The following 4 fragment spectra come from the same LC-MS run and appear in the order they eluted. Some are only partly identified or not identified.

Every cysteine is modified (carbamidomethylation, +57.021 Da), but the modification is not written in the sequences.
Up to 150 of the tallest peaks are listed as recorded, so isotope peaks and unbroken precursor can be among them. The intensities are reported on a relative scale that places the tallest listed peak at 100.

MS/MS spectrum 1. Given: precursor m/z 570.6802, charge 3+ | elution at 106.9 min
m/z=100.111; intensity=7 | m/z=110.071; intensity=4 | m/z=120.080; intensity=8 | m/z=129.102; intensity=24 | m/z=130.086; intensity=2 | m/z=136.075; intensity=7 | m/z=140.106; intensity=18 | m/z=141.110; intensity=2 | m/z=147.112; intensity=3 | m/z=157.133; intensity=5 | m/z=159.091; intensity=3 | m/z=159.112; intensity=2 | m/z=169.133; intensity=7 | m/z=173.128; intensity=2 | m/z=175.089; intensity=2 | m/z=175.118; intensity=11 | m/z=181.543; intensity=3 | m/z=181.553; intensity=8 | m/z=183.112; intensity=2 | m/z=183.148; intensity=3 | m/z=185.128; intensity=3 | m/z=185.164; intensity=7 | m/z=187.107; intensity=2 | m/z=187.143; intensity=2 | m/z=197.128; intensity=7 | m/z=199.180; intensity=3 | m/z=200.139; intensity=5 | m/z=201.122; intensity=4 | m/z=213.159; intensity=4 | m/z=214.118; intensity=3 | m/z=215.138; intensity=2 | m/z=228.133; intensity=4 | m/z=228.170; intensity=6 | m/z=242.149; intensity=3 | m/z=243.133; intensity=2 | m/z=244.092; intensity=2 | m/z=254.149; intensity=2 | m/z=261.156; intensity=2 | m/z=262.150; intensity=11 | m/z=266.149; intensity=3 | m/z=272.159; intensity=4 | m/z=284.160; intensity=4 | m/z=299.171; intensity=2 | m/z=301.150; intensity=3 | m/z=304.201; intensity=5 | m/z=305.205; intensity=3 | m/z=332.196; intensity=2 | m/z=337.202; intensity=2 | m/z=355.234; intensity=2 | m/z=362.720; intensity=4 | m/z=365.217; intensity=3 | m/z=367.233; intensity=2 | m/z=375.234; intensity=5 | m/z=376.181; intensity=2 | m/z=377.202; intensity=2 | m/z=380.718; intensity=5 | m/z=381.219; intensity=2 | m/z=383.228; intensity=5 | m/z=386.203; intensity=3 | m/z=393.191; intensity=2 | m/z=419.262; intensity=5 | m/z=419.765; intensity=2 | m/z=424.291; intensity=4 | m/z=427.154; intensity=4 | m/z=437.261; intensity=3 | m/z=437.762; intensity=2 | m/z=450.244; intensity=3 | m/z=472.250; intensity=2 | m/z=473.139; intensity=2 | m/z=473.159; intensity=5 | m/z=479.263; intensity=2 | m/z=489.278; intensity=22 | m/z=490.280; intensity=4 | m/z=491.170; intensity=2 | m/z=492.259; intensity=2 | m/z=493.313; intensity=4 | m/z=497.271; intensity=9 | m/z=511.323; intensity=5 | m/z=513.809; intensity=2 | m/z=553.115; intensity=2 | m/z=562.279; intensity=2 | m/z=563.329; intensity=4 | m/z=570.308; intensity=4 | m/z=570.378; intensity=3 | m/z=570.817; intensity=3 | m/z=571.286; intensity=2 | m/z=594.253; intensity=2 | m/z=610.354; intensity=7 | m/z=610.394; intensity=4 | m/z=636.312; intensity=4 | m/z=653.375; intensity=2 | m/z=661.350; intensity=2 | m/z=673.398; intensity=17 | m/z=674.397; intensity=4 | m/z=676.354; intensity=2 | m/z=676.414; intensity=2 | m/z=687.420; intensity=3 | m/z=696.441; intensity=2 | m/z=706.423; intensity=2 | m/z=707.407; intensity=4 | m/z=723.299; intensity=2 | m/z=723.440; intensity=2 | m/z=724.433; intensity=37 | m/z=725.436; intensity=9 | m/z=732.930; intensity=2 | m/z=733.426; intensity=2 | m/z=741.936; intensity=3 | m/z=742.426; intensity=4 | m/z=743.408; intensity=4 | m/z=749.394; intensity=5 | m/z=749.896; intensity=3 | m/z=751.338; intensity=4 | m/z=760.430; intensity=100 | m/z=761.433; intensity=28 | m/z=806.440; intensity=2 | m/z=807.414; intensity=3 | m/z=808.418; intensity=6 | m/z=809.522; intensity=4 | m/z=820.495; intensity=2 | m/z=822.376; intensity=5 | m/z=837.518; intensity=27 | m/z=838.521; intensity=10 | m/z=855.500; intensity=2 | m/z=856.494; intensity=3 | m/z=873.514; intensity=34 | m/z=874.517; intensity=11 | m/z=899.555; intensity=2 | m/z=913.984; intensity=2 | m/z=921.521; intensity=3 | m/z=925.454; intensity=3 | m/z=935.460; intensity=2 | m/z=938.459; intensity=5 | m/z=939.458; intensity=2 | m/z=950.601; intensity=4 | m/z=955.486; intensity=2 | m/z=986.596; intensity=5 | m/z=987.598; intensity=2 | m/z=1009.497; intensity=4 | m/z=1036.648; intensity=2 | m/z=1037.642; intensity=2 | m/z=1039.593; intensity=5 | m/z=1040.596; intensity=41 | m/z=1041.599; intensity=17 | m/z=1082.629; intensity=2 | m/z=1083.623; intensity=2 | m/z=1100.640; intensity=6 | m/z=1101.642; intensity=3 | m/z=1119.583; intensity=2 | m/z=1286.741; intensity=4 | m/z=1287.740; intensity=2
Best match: KVPVSVNLLSK(prop)NLSR, 0.90
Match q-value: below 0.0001
Neutral mass: 1709.019 Da
Marked peaks:
| m/z | ion |
|---|---|
| 175.12 | y1 |
| 262.15 | y2 |
| 375.23 | y3 |
| 489.28 | y4 |
| 673.40 | y5 |
| 337.20 | y5++ |
| 760.43 | y6 |
| 380.72 | y6++ |
| 873.51 | y7 |
| 437.26 | y7++ |
| 986.60 | y8 |
| 1100.64 | y9 |
| 1286.74 | y11 |
| 741.94 | y13++ |
| 228.17 | b2 |
| 424.29 | b4 |
| 511.32 | b5 |
| 610.39 | b6 |
| 724.43 | b7 |
| 362.72 | b7++ |
| 837.52 | b8 |
| 419.26 | b8++ |
| 950.60 | b9 |
| 1037.64 | b10 |
| 472.25 | y4-NH3 |
| 742.43 | y6-H2O |
| 743.41 | y6-NH3 |
| 855.50 | y7-H2O |
| 856.49 | y7-NH3 |
| 1082.63 | y9-H2O |
| 732.93 | y13-H2O++ |
| 493.31 | b5-H2O |
| 706.42 | b7-H2O |
| 707.41 | b7-NH3 |
| 820.50 | b8-NH3 |
| 696.44 | a7 |
| 809.52 | a8 |
| 159.11 | VS-CO internal |
| 169.13 | VP-CO internal |
| 173.13 | LS-CO internal |
| 183.11 | LS-H2O internal |
| 187.11 | VS internal |
| 197.13 | VP internal |
| 200.14 | NL-CO internal |
| 201.12 | LS internal |
| 214.12 | VN internal |
| 228.13 | NL internal |
| 254.15 | SK(prop)-H2O internal |
| 266.15 | PVS-H2O internal |
| 272.16 | SK(prop) internal |
| 284.16 | PVS internal |
| 299.17 | K(prop)N internal |
| 301.15 | SVN internal |
| 383.23 | VPVS internal |
| 386.20 | SK(prop)N internal |
| 497.27 | PVSVN internal |
| 610.35 | PVSVNL internal |
| 381.22 | y6++ isotope |
| 419.77 | b8++ isotope |
| 437.76 | y7++ isotope |
| 490.28 | y4 isotope |
| 674.40 | y5 isotope |
| 725.44 | b7 isotope |
| 733.43 | y13-H2O++ isotope |
| 761.43 | y6 isotope |
| 838.52 | b8 isotope |
| 874.52 | y7 isotope |
| 987.60 | y8 isotope |
| 1083.62 | y9-H2O isotope |
| 1101.64 | y9 isotope |
| 1287.74 | y11 isotope |

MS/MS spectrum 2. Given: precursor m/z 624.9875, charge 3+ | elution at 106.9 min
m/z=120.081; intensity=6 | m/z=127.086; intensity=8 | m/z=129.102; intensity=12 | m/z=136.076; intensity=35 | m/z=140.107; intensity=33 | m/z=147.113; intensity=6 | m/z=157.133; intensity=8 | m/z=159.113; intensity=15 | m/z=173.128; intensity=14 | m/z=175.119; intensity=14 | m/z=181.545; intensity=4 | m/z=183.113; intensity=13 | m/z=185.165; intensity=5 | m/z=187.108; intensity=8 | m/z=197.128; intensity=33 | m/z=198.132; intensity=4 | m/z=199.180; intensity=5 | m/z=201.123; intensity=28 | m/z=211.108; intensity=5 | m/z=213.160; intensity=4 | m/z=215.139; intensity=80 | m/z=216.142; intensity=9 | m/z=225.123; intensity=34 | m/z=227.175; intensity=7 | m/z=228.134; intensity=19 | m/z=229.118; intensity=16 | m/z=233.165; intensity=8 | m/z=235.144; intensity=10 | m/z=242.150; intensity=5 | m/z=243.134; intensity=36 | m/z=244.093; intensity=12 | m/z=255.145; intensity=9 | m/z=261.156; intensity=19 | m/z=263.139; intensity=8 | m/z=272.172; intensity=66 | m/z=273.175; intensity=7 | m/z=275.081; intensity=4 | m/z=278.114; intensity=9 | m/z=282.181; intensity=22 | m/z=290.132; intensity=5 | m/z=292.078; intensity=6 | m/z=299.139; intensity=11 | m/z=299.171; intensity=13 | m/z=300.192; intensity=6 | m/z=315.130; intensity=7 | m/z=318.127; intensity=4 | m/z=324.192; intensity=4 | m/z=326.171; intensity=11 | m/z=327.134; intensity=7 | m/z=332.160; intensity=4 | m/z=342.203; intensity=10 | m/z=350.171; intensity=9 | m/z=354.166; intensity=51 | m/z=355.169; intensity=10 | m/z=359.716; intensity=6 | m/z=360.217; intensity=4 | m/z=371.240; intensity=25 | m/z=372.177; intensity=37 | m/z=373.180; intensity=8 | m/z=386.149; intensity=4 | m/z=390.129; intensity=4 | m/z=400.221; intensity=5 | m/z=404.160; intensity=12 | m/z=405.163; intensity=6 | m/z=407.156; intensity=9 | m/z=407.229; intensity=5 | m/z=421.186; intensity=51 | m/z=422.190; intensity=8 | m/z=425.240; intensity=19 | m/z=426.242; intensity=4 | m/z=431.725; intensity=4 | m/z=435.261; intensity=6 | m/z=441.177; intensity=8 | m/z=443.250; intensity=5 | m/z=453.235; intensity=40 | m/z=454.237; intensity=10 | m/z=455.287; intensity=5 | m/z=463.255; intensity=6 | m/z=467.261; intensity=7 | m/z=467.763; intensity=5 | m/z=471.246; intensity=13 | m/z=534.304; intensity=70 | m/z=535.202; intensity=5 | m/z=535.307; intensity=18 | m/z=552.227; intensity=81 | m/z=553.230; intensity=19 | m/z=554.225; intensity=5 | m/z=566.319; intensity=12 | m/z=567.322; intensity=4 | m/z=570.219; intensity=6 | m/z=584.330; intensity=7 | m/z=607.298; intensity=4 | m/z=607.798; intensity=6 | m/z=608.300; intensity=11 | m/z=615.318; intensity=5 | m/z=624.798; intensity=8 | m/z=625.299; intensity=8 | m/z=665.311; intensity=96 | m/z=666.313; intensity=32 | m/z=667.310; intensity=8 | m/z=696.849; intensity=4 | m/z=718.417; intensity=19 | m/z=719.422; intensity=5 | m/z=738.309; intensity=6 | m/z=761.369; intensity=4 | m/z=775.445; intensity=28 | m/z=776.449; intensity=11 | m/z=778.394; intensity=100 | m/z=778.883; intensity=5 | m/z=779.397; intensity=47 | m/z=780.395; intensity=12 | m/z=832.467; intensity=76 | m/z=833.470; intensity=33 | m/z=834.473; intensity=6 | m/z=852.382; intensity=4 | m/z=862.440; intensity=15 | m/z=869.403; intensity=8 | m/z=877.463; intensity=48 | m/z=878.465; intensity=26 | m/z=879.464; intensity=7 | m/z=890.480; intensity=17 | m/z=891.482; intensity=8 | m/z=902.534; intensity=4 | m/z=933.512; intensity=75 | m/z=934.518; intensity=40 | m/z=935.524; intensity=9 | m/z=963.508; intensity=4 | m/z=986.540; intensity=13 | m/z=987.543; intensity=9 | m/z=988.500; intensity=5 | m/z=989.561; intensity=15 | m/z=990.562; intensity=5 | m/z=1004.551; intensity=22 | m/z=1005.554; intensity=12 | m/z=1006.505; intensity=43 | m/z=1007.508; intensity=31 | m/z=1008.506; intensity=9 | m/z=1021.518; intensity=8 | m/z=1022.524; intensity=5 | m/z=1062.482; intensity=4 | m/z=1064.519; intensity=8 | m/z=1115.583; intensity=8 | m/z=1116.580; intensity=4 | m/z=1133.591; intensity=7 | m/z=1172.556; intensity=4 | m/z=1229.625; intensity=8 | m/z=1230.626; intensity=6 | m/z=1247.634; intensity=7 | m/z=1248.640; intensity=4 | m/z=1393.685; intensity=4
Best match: ISVYYNEATGGK(prop)YVPR, 0.90
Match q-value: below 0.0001
Neutral mass: 1871.941 Da
Marked peaks:
| m/z | ion |
|---|---|
| 175.12 | y1 |
| 272.17 | y2 |
| 371.24 | y3 |
| 534.30 | y4 |
| 359.72 | y5++ |
| 775.45 | y6 |
| 832.47 | y7 |
| 933.51 | y8 |
| 467.26 | y8++ |
| 1004.55 | y9 |
| 1133.59 | y10 |
| 1247.63 | y11 |
| 201.12 | b2 |
| 300.19 | b3 |
| 463.26 | b4 |
| 869.40 | b7 |
| 255.15 | y2-NH3 |
| 986.54 | y9-H2O |
| 1115.58 | y10-H2O |
| 1229.63 | y11-H2O |
| 615.32 | y11-H2O++ |
| 1393.69 | y12-NH3 |
| 696.85 | y12-H2O++ |
| 183.11 | b2-H2O |
| 282.18 | b3-H2O |
| 852.38 | b7-NH3 |
| 173.13 | a2 |
| 435.26 | a4 |
| 299.17 | GGK(prop) internal |
| 315.13 | NEA internal |
| 332.16 | SVY-H2O internal |
| 350.17 | SVY internal |
| 400.22 | TGGK(prop) internal |
| 407.16 | YNE internal |
| 441.18 | YYN internal |
| 570.22 | YYNE internal |
| 136.08 | imm Y |
| 273.18 | y2 isotope |
| 360.22 | y5++ isotope |
| 467.76 | y8++ isotope |
| 535.31 | y4 isotope |
| 776.45 | y6 isotope |
| 833.47 | y7 isotope |
| 834.47 | y7 2nd isotope |
| 934.52 | y8 isotope |
| 935.52 | y8 2nd isotope |
| 987.54 | y9-H2O isotope |
| 1005.55 | y9 isotope |
| 1116.58 | y10-H2O isotope |
| 1230.63 | y11-H2O isotope |
| 1248.64 | y11 isotope |

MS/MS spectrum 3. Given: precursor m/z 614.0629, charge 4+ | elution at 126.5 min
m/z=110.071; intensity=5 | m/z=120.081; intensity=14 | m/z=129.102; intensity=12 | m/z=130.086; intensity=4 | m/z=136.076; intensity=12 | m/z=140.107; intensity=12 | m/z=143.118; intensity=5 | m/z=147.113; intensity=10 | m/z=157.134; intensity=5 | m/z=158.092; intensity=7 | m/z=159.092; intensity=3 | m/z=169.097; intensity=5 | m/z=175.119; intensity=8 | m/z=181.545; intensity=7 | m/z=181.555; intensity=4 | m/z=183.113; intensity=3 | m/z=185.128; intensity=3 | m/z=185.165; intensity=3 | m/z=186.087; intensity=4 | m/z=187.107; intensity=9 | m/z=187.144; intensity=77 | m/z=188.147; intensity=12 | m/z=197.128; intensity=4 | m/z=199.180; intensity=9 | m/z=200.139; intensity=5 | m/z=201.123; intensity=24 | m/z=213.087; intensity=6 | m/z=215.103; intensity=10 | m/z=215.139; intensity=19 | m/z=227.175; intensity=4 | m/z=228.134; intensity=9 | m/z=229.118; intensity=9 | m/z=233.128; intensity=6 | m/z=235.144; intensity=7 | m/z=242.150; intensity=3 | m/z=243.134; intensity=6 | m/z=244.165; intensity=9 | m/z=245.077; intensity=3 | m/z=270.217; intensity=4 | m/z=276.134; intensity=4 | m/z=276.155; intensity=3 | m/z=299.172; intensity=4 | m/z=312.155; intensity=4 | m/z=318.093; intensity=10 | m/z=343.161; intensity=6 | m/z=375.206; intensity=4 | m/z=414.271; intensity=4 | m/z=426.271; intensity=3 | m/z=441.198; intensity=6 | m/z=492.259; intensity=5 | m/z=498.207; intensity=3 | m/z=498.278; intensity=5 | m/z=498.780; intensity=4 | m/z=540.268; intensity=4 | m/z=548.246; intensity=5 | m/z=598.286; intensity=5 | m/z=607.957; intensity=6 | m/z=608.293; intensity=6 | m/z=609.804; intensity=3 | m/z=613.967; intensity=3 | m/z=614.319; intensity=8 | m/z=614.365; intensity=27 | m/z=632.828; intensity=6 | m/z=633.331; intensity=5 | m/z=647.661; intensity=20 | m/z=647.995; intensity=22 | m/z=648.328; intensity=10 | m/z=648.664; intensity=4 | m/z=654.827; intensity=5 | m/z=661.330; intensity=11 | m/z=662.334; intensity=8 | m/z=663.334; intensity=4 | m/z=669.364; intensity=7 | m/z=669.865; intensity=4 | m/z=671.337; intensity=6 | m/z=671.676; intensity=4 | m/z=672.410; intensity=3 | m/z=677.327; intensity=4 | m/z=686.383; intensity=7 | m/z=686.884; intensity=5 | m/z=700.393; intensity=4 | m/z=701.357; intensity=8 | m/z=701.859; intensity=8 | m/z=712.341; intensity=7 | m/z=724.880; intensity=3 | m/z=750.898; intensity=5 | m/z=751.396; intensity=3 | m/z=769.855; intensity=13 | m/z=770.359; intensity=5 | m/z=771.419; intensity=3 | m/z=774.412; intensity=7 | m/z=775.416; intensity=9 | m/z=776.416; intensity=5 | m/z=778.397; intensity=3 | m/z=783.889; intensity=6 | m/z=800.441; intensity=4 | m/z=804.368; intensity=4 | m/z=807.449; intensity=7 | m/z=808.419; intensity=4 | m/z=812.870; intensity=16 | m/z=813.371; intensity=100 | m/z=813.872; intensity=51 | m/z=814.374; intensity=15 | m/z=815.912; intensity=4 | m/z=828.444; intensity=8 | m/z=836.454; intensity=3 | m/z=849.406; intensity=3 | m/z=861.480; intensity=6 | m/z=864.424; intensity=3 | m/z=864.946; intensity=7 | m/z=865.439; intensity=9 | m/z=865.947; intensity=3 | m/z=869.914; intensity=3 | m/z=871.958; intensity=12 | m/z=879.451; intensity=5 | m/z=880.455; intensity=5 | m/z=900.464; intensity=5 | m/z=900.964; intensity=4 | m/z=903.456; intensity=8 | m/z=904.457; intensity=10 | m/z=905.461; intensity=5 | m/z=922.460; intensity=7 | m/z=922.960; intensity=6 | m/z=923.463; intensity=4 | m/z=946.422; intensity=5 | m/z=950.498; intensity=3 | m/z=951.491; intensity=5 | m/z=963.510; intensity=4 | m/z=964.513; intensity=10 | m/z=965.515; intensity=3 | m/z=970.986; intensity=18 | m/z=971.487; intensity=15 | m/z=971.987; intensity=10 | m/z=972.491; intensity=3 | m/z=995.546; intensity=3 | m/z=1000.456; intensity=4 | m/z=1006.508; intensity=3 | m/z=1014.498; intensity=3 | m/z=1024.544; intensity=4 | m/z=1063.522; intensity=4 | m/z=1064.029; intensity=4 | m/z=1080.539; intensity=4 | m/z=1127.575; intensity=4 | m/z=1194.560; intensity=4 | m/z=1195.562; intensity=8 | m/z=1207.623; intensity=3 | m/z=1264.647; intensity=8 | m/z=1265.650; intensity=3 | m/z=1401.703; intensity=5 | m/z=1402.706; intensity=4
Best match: VDINAPDVEVHGPDWHLK(prop)MPK, 0.80; alternatively something unlisted, 0.20
Neutral mass: 2452.222 Da
Marked peaks:
| m/z | ion |
|---|---|
| 147.11 | y1 |
| 244.17 | y2 |
| 375.21 | y3 |
| 672.41 | y5 |
| 995.55 | y7 |
| 498.28 | y7++ |
| 1207.62 | y9 |
| 1264.65 | y10 |
| 632.83 | y10++ |
| 1401.70 | y11 |
| 701.36 | y11++ |
| 750.90 | y12++ |
| 864.95 | y14++ |
| 922.46 | y15++ |
| 970.99 | y16++ |
| 647.66 | y16+++ |
| 1006.51 | y17++ |
| 671.34 | y17+++ |
| 1063.52 | y18++ |
| 215.10 | b2 |
| 129.10 | y1-H2O |
| 130.09 | y1-NH3 |
| 187.11 | a2 |
| 609.80 | prec-NH3++++ |
| 110.07 | imm H |
| 159.09 | imm W |
| 498.78 | y7++ isotope |
| 633.33 | y10++ isotope |
| 648.00 | y16+++ isotope |
| 648.33 | y16+++ 2nd isotope |
| 648.66 | y16+++ 3rd isotope |
| 671.68 | y17+++ isotope |
| 701.86 | y11++ isotope |
| 751.40 | y12++ isotope |
| 922.96 | y15++ isotope |
| 923.46 | y15++ 2nd isotope |
| 971.49 | y16++ isotope |
| 971.99 | y16++ 2nd isotope |
| 972.49 | y16++ 3rd isotope |
| 1064.03 | y18++ isotope |
| 1265.65 | y10 isotope |
| 1402.71 | y11 isotope |

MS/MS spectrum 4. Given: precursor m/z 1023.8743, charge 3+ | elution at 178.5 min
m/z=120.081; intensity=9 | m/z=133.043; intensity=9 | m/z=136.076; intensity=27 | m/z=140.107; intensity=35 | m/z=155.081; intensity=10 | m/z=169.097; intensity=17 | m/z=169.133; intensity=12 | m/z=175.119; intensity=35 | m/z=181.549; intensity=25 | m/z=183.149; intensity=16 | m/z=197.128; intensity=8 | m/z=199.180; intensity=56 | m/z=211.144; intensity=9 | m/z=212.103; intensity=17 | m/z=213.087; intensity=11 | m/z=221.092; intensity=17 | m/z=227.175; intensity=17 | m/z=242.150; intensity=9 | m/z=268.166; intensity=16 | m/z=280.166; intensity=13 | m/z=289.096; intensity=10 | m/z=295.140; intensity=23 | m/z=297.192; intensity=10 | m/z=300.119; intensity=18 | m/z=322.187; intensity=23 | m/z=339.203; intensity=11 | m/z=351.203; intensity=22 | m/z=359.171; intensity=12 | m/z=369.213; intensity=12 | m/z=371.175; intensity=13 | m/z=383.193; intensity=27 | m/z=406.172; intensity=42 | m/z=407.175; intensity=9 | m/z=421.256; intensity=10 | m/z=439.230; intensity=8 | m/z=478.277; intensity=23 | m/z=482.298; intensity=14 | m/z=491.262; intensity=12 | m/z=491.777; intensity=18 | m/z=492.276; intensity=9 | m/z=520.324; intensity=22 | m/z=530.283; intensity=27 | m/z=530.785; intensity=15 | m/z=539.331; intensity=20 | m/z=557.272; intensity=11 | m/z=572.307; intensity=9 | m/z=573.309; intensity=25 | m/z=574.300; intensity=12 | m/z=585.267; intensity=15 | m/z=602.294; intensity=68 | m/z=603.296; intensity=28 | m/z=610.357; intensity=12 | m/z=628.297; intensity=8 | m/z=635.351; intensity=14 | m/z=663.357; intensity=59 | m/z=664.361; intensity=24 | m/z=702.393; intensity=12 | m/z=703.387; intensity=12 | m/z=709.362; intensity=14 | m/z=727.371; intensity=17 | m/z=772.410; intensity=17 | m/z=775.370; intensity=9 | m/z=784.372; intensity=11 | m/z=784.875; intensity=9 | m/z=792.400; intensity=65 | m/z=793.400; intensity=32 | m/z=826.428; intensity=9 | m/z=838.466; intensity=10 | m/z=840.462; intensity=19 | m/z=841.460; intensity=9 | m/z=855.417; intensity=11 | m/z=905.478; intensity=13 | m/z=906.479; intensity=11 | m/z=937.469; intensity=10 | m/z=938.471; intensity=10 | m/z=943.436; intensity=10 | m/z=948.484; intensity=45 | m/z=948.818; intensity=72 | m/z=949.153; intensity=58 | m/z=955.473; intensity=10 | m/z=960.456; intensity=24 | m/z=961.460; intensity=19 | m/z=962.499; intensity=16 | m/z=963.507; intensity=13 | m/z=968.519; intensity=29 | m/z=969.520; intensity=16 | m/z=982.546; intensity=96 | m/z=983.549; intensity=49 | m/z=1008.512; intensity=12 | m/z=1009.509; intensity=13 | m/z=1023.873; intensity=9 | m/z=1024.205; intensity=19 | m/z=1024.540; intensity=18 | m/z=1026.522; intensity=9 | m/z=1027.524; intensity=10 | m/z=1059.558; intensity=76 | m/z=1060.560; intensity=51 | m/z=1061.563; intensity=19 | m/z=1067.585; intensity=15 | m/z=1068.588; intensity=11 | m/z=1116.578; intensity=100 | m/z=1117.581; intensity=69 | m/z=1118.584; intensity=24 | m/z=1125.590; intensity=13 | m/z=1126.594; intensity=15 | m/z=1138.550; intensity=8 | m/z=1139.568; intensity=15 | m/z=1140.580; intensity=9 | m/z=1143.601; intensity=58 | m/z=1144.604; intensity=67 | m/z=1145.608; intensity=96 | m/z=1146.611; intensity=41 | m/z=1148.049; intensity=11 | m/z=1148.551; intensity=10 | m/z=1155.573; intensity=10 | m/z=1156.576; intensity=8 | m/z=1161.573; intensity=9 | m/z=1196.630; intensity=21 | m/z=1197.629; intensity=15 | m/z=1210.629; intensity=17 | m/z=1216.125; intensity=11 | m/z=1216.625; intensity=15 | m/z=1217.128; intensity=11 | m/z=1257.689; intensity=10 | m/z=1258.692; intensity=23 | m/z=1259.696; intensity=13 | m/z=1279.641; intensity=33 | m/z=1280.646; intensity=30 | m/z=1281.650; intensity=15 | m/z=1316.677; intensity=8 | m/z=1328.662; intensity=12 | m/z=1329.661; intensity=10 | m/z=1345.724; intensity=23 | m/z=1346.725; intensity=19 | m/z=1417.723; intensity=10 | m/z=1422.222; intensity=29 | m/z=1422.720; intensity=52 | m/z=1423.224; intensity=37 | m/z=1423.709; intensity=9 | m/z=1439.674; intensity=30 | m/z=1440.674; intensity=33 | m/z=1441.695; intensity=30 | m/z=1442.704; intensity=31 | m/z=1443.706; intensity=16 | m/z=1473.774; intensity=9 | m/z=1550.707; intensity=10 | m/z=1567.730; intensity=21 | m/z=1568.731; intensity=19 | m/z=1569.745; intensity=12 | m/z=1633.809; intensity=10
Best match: LIPDSIGKDIEK(prop)ACQSIYPLHDVFVR, 0.70; alternatively LIPDSIGK(prop)DIEKACQSIYPLHDVFVR, 0.15
Too few site-determining ions to place the modification firmly.
Neutral mass: 3068.601 Da
Marked peaks, taking the likeliest candidate:
| m/z | ion |
|---|---|
| 175.12 | y1 |
| 421.26 | y3 |
| 520.32 | y4 |
| 635.35 | y5 |
| 772.41 | y6 |
| 982.55 | y8 |
| 491.78 | y8++ |
| 1145.61 | y9 |
| 573.31 | y9++ |
| 1258.69 | y10 |
| 1345.72 | y11 |
| 1473.77 | y12 |
| 1633.81 | y13 |
| 1009.51 | y16++ |
| 1216.13 | y20++ |
| 1422.22 | y24++ |
| 948.48 | y24+++ |
| 227.18 | b2 |
| 1316.68 | b23-NH3++ |
| 199.18 | a2 |
| 1023.87 | prec+++ |
| 300.12 | PDS internal |
| 709.36 | PLHDVF internal |
| 120.08 | imm F |
| 133.04 | imm C(cam) |
| 136.08 | imm Y |
| 492.28 | y8++ isotope |
| 948.82 | y24+++ isotope |
| 949.15 | y24+++ 2nd isotope |
| 983.55 | y8 isotope |
| 1024.21 | prec+++ isotope |
| 1024.54 | prec+++ 2nd isotope |
| 1146.61 | y9 isotope |
| 1216.63 | y20++ isotope |
| 1217.13 | y20++ 2nd isotope |
| 1259.70 | y10 isotope |
| 1346.73 | y11 isotope |
| 1422.72 | y24++ isotope |
| 1423.22 | y24++ 2nd isotope |

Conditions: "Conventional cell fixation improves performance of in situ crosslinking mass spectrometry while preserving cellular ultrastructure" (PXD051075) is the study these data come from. The study covers Escherichia coli and Homo sapiens. Sample details: strain: A549; material: cells; treatment: 4% formaldehyde fixation; dose: 1 mM labeling reagent; time: 30 min labeling; medium: Ham's F-12K with 10% FBS. The protease used was trypsin. Acquired on Orbitrap Eclipse with HCD.